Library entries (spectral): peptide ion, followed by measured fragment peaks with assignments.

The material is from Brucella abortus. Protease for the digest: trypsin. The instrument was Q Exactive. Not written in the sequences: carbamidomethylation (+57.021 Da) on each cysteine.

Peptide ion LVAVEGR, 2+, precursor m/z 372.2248
640.377[2]|630.359[16] "y(6)"|531.288[100] "y(5)"|514.263[3] "y(5)-NH3"|
460.249[11] "y(4)"|361.184[8] "y(3)"|356.071[16]|344.158[4] "y(3)-NH3"|
326.145[4]|300.118[3]|286.010[17]|285.010[9]|
284.196[2] "b(3)"|269.979[1]|232.141[19] "y(2)"|215.113[3] "y(2)-NH3"|
213.161[13] "b(2)"|211.743[2]|186.138[11]|185.165[53] "a(2)"|
175.120[8] "y(1)"|171.113[6] "int(VA)"|158.093[6] "y(1)-NH3"|143.118[7] "int(VA-CO)"|
141.102[1]|129.056[1]
Certainty: almost certain

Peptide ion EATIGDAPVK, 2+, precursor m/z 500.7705
902.392[2]|833.368[2]|800.454[19] "y(8)"|775.417[2]|
741.451[1]|700.389[7]|699.406[25] "y(7)"|676.352[4]|
670.376[9]|586.321[100] "y(6)"|529.296[8] "y(5)"|507.294[1]|
484.224[7]|483.255[5]|440.215[4]|436.743[2]|
414.272[42] "y(4)"|412.224[2]|396.262[1] "y(4)-H2O"|375.222[1]|
372.224[1]|370.208[1]|369.211[11]|351.206[29]|
350.207[2] "y(7)^2"|343.235[45] "y(3)"|341.146[6] "int(GDAP)"|335.710[1]|
325.225[4] "y(3)-H2O"|302.134[6] "b(3)"|296.198[2]|284.125[17] "b(3)-H2O"|
283.141[2]|268.167[3] "int(APV)"|266.114[8]|258.109[1]|
256.141[6]|246.182[6] "y(2)"|244.151[15]|240.172[1]|
238.120[4]|231.099[1]|228.172[1] "y(2)-H2O"|226.157[2]|
215.140[5] "int(TI)"|211.240[4]|201.088[13] "b(2)"|197.129[12] "int(PV)"|
187.145[29] "int(TI-CO)"|183.077[15] "b(2)-H2O"|175.120[5]|173.092[23] "a(2)"|
169.131[22]|167.082[8]|159.092[4]|155.082[12]|
152.057[7]|147.113[18] "y(1)"|143.119[1]|139.087[2]|
136.062[4]|130.087[7] "y(1)-NH3"|129.103[8] "y(1)-H2O"|127.087[2]
Certainty: almost certain